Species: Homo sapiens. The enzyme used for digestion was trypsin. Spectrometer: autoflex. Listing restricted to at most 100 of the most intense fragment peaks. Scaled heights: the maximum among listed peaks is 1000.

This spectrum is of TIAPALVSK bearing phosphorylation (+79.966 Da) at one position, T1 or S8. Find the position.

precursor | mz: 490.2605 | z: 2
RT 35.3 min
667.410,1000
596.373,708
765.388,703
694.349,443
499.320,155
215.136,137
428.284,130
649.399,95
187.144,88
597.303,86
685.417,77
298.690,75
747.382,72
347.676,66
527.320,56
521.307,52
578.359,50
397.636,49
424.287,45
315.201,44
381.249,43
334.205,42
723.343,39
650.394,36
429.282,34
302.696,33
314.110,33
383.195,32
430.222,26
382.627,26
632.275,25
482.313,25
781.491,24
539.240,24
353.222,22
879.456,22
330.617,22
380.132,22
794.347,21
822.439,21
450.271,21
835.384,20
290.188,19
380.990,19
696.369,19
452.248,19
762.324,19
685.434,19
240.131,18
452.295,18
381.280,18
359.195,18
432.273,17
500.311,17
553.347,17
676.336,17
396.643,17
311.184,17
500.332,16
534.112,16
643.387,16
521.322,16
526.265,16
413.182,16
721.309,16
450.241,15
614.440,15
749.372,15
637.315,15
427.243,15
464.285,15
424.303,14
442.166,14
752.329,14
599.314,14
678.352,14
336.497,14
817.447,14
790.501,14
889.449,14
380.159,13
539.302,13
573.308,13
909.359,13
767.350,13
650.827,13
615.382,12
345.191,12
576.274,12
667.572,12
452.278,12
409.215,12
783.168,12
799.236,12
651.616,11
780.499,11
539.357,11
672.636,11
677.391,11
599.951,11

Take y5 at 597.303, y6 at 694.349 and y7 at 765.388: this evidence fits S8 and not T1. The site is S8: TIAPALVS[+79.9663]K.

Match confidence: 99%
Peak identities:
m/z 667.410: y7-H3PO4
m/z 596.373: y6-H3PO4
m/z 765.388: y7
m/z 694.349: y6
m/z 499.320: y5-H3PO4
m/z 215.136: b2
m/z 428.284: y4-H3PO4
m/z 187.144: a2
m/z 597.303: y5
m/z 298.690: y6-H3PO4^2
m/z 747.382: y7-H2O
m/z 347.676: y6^2
m/z 315.201: y3-H3PO4
m/z 381.249: int(PALV)
m/z 334.205: y7-H3PO4^2
m/z 314.110: y2
m/z 383.195: y7^2
m/z 676.336: y6-H2O
m/z 526.265: y4
m/z 413.182: y3
m/z 380.159: int(LVS[+79.9663])
m/z 780.499: y8-H3PO4